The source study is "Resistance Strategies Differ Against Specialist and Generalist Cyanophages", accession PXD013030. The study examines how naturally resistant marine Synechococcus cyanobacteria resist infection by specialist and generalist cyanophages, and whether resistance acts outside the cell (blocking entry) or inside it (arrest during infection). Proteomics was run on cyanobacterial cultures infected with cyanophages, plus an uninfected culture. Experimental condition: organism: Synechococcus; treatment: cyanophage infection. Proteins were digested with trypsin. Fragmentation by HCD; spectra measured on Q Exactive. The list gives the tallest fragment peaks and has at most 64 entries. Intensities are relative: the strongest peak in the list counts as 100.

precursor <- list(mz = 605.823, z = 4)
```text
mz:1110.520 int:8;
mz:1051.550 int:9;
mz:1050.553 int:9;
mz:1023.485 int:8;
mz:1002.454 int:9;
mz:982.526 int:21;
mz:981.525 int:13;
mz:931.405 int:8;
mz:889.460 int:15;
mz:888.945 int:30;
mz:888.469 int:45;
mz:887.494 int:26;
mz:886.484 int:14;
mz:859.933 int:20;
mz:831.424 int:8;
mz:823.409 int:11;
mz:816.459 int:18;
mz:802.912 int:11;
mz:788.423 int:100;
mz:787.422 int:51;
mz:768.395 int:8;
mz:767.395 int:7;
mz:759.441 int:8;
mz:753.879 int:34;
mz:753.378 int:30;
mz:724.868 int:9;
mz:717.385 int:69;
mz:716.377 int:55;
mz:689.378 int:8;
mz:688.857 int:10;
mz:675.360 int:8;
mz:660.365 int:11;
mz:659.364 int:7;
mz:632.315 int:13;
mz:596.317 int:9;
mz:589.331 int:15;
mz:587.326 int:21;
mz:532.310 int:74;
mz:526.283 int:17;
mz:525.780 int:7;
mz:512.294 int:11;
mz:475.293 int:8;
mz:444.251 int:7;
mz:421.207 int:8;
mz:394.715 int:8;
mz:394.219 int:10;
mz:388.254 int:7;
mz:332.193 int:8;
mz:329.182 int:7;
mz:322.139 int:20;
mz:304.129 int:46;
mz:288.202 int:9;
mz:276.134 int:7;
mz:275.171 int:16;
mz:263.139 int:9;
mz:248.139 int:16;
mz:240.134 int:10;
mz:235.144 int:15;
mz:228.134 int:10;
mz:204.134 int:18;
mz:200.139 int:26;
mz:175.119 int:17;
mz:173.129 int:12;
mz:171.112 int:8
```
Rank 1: (+57.02)-AFSQHLLNTHGIEVGGGLGSLAGK (0.60)
Measured neutral mass: 2419.263 Da
Annotated peaks: 204.134 (y2), 228.134 (int. GGL), 248.139 (a2), 275.171 (y3), 276.134 (b2), 329.182 (int. LNT), 388.254 (y4), 532.310 (y6), 632.315 (b11++), 688.857 (b12++), 753.378 (b13++), 753.879 (b13++ iso1), 759.441 (y9), 802.912 (b14++), 816.459 (y10), 831.424 (b15++), 859.933 (b16++)